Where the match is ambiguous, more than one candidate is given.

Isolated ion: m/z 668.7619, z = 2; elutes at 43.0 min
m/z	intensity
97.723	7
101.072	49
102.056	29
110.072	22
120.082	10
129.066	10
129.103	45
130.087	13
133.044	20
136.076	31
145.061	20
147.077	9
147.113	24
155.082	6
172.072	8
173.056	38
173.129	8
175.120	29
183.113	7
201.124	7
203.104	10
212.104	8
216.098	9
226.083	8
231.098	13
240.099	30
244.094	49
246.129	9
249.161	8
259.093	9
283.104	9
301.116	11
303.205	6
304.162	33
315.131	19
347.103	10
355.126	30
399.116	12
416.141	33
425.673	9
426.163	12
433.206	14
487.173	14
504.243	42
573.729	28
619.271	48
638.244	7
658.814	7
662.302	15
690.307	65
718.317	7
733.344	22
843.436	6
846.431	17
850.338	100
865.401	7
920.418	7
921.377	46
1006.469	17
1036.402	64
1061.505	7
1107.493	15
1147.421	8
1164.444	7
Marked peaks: 101.072 immonium Q, 102.056 immonium E, 133.044 immonium C(cam), 145.061 a1, 173.056 b1, 175.120 y1, 216.098 internal-QD-CO, 231.098 internal-EE-CO, 244.094 internal-QD, 259.093 internal-EE, 283.104 b2-H2O, 301.116 b2, 304.162 y2, 315.131 internal-QDA, 347.103 internal-DAC[+57.0215], 399.116 b3-NH3, 416.141 b3, 425.673 y7(2+), 433.206 y3, 504.243 y4, 573.729 y10-H2O(2+), 619.271 y5, 690.307 y6, 850.338 y7, 921.377 y8, 1036.402 y9
Match: [+43.0058]-EQDAC[+57.0215]ADAEER
Reliability: 0.90
Next best: none in contention
Modifications: carbamylation on the N-terminus and carbamidomethylation on C5
Chemical formula: C49H77N17O25S
Calculated monoisotopic mass: 1335.4997 Da
Error: +7.1 ppm
Share of listed intensity explained: 62%
Cleavages seen: 10 of 10
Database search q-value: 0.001
Neutral mass: 1335.509 Da
Order not fixed by the main ion series: none

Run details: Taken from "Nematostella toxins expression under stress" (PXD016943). The sample analysed here came from Nematostella vectensis. Conditions of this sample: material: whole polyps (3 females pooled); strain: North Carolina population; treatment: control (20 °C, normal conditions). The peptides result from digestion with trypsin. Mass spectrometer Q Exactive, fragmentation HCD.